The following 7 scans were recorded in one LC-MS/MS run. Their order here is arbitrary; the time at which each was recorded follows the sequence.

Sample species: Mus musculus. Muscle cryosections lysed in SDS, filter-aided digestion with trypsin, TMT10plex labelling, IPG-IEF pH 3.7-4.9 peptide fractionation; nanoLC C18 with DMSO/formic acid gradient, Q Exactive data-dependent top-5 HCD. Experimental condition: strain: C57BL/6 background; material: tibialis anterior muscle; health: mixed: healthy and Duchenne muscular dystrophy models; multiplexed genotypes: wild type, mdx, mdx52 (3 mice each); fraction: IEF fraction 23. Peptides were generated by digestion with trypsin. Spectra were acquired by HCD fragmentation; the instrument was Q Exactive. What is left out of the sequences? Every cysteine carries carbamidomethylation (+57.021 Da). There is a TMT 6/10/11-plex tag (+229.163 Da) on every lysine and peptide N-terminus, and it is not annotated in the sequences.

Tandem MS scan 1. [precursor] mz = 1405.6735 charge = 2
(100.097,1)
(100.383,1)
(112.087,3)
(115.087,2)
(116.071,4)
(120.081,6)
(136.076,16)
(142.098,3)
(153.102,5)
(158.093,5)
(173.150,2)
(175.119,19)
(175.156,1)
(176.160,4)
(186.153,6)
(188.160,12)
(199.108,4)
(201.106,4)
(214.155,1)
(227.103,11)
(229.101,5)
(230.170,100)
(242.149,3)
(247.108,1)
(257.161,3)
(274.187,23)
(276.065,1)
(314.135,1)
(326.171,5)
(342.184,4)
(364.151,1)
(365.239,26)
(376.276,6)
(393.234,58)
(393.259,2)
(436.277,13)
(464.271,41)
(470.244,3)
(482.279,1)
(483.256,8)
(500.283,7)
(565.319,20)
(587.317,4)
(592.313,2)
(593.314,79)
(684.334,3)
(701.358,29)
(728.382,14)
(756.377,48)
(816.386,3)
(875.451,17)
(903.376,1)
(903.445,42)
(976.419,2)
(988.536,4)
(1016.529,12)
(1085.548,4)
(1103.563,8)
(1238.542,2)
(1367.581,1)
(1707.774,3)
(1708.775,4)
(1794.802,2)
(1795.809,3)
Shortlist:
- YAEYFISPMLQYVCDNSPEVR	99%
Ions assigned:
230.170	cleaved tag
593.314	b3
393.234	b1
756.377	b4
903.445	b5
464.271	b2
701.358	y6
365.239	a1
274.187	y2
565.319	a3
175.119	y1
875.451	a5
136.076	Y immonium
728.382	a4
436.277	a2
1016.529	b6
227.103	PE internal
483.256	y4-NH3
1103.563	b7
500.283	y4
120.081	F immonium
229.101	PM internal
158.093	y1-NH3
326.171	PEV internal
587.317	y5
1085.548	b7-H2O
201.106	PM-CO internal
342.184	PML internal
1708.775	y14 iso1
988.536	a6
199.108	PE-CO internal
257.161	y2-NH3
684.334	y6-NH3
816.386	y7
470.244	PMLQ internal
1795.809	y15 iso1
112.087	R-NH3 immonium
1707.774	y14
242.149	LQ internal
976.419	y8
1238.542	y10
1794.802	y15
276.065	CD internal
214.155	LQ-CO internal
364.151	AEY internal
314.135	SPE internal
Retention time: 59.9 min

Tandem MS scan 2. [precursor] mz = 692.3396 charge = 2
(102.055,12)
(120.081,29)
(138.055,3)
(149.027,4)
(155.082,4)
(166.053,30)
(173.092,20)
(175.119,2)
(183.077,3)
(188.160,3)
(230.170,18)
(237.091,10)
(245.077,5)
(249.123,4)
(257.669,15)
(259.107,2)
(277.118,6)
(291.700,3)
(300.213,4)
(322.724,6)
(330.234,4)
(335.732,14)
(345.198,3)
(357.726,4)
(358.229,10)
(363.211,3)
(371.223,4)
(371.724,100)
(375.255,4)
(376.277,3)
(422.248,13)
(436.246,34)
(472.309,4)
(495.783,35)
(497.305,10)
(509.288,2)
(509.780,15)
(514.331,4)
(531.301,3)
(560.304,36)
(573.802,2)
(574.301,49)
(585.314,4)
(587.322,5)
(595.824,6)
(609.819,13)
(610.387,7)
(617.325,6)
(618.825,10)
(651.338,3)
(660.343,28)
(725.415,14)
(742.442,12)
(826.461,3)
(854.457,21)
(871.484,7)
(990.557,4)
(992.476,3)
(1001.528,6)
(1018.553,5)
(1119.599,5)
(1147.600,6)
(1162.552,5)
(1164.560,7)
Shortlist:
- QRIDEFEAM[Oxidation]	90%
Ions assigned:
371.724	b4++
574.301	b7++
436.246	b5++
166.053	y1
120.081	F immonium
660.343	p-CH4SO++
854.457	b5-NH3
173.092	y2-CH4SO
230.170	cleaved tag
509.780	b6++
725.415	b4-NH3
609.819	b8++
742.442	b4
102.055	E immonium
237.091	y2
497.305	b2-NH3
358.229	b1
871.484	b5
610.387	b3-NH3
277.118	EF internal
1147.600	b7
1001.528	b6-NH3
1119.599	a7
1018.553	b6
245.077	DE internal
514.331	b2
249.123	EF-CO internal
330.234	a1
990.557	a6
363.211	b4-NH3++
259.107	EF-H2O internal
Retention time: 33.6 min

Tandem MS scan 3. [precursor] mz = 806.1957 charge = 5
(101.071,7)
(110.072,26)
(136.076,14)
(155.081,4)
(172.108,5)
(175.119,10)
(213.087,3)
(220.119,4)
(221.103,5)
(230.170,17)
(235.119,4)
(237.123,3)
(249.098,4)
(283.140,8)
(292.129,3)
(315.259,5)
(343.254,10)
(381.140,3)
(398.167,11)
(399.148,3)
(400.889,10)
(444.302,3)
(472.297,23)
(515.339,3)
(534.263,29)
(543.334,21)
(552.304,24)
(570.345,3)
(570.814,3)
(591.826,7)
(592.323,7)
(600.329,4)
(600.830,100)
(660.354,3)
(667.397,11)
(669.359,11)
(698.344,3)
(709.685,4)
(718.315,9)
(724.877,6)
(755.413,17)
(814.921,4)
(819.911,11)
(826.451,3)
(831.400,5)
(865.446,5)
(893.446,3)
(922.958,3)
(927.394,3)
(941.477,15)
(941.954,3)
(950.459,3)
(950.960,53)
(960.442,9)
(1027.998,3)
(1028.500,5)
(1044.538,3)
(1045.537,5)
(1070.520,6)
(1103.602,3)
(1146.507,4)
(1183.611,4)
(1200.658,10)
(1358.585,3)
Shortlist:
- LEAPDADELPRSDFDPGQDTYQHPPKDSSGQR	99%
Ions assigned:
600.830	y9++
950.960	b15++
534.263	y5
110.072	H immonium
552.304	y8++
472.297	b2
543.334	b3
230.170	cleaved tag
755.413	b5
941.477	b7
136.076	Y immonium
819.911	b13++
667.397	PPKD internal
398.167	DPGQ internal
669.359	y10++
343.254	b1
400.889	y9+++
1200.658	y9
175.119	y1
718.315	PRSDFD internal
283.140	PGQ internal
592.323	y9-NH3++
101.071	Q immonium
591.826	y9-H2O++
1070.520	b8
724.877	y11-NH3++
315.259	a1
1028.500	b17++ iso1
865.446	y13++
235.119	HP internal
709.685	y17+++
1183.611	b9
814.921	y12++
155.081	PG internal
660.354	y10-H2O++
922.958	y14++
213.087	PD internal
1027.998	b17++
399.148	PDAD internal
893.446	b14++
444.302	a2
1103.602	y8
941.954	b15-H2O++
826.451	b6
292.129	YQ internal
570.345	PKD internal
515.339	a3
Retention time: 40.0 min

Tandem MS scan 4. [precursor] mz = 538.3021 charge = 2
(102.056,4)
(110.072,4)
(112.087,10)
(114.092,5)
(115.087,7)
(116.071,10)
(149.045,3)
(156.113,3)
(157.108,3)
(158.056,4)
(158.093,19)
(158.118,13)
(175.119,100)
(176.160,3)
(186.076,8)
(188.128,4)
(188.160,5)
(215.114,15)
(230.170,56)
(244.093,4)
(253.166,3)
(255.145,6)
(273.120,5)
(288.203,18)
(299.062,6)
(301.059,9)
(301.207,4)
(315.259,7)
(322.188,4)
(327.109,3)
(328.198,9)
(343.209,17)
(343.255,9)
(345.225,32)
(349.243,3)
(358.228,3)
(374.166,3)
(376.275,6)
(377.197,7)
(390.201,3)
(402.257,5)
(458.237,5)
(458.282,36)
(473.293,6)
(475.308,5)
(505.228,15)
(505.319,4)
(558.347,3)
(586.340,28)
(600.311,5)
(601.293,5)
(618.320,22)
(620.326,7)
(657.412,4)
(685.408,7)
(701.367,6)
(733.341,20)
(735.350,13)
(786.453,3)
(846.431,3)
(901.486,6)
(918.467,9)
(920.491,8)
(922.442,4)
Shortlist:
- LDQVTDR	99%
Ions assigned:
175.119	y1
230.170	cleaved tag
458.282	b2
586.340	b3
618.320	y5
733.341	y6
158.093	y1-NH3
112.087	R-NH3 immonium
343.255	b1
685.408	b4
315.259	a1
901.486	b6
273.120	y2-NH3
600.311	y5-H2O
601.293	y5-NH3
244.093	DQ internal
657.412	a4
558.347	a3
786.453	b5
374.166	y3-NH3
157.108	y1-H2O
Retention time: 28.8 min

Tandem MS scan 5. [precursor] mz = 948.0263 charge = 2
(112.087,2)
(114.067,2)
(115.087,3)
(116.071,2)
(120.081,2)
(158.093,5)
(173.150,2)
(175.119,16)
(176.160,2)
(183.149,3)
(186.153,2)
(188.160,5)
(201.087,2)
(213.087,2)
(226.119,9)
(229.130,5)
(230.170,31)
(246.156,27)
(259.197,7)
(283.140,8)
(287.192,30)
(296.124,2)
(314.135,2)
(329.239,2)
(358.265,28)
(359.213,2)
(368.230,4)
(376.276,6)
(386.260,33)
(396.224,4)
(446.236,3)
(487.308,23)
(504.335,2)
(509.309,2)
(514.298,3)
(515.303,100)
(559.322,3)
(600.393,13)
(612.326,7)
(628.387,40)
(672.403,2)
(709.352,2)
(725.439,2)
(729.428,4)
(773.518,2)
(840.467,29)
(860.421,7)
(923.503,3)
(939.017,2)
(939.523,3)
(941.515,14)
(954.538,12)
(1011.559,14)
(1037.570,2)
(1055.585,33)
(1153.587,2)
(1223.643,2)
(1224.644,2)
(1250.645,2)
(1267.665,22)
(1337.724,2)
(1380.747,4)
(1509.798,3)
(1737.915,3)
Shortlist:
- GVELPDTPQGLIAEAR	99%
Ions assigned:
515.303	b3
628.387	b4
386.260	b2
1055.585	y10
230.170	cleaved tag
287.192	b1
840.467	b6
358.265	a2
246.156	y2
487.308	a3
1267.665	y12
175.119	y1
941.515	b7
600.393	a4
954.538	y9
226.119	PQ internal
283.140	PQG internal
259.197	a1
158.093	y1-NH3
229.130	y2-NH3
1380.747	y13
396.224	PQGL internal
729.428	y7
446.236	y4
1509.798	y14
559.322	y5
939.523	p-H2O++ iso1
923.503	b7-H2O
1224.644	b10 iso1
509.309	PQGLI internal
1037.570	y10-H2O
1223.643	b10
314.135	PDT internal
939.017	p-H2O++
213.087	PD internal
201.087	AE internal
296.124	PDT-H2O internal
672.403	y6
725.439	b5
112.087	R-NH3 immonium
1250.645	y12-NH3
1153.587	y11-NH3
Retention time: 53.4 min

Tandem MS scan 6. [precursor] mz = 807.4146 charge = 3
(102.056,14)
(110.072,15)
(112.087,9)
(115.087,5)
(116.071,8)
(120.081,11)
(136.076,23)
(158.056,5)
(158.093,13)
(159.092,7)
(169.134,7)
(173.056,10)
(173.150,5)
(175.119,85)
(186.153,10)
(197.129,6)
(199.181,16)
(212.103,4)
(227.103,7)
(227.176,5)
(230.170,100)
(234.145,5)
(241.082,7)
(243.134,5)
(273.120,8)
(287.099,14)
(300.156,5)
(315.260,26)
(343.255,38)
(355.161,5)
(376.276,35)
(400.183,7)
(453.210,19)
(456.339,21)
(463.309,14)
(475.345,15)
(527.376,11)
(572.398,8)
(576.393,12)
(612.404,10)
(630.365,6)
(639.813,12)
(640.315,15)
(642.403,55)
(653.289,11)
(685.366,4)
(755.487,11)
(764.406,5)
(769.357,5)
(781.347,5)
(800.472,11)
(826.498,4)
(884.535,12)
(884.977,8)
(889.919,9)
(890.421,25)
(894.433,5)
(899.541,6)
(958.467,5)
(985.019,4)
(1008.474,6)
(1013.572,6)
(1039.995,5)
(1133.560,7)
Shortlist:
- ILADLEEENRNLQAEYDR	99%
Ions assigned:
230.170	cleaved tag
175.119	y1
642.403	b4
343.255	b1
315.260	a1
136.076	Y immonium
456.339	b2
453.210	y3
640.315	y10++ iso1
102.056	E immonium
158.093	y1-NH3
884.535	b6
639.813	y10++
527.376	b3
653.289	y5
755.487	b5
889.919	y14++
112.087	R-NH3 immonium
273.120	y2-NH3
1008.474	y8
1013.572	b7
894.433	y7
243.134	LE internal
300.156	LAD internal
781.347	y6
Retention time: 52.6 min

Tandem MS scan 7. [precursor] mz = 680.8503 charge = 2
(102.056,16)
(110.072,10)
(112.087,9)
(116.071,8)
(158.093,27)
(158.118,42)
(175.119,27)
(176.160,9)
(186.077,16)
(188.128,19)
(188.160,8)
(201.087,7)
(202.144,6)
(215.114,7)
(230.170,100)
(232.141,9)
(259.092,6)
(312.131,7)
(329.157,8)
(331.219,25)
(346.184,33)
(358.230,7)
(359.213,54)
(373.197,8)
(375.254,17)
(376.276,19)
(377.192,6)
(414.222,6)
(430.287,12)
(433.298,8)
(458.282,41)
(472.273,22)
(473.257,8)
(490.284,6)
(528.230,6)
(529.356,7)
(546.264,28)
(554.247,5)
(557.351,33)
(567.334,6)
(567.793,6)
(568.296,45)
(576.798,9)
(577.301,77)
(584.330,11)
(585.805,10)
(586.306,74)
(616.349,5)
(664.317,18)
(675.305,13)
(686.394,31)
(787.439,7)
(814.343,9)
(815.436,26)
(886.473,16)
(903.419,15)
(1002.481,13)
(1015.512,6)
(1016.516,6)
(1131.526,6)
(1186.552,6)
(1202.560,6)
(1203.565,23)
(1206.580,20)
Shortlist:
- EVVEEAENGR	99%
Ions assigned:
230.170	cleaved tag
359.213	b1
458.282	b2
557.351	b3
346.184	y3
686.394	b4
546.264	y5
158.093	y1-NH3
175.119	y1
815.436	b5
331.219	a1
102.056	E immonium
886.473	b6
903.419	y8
675.305	y6
1002.481	y9
430.287	a2
112.087	R-NH3 immonium
232.141	y2
329.157	y3-NH3
529.356	a3
215.114	y2-NH3
787.439	a5
1016.516	b7 iso1
1015.512	b7
Retention time: 25.0 min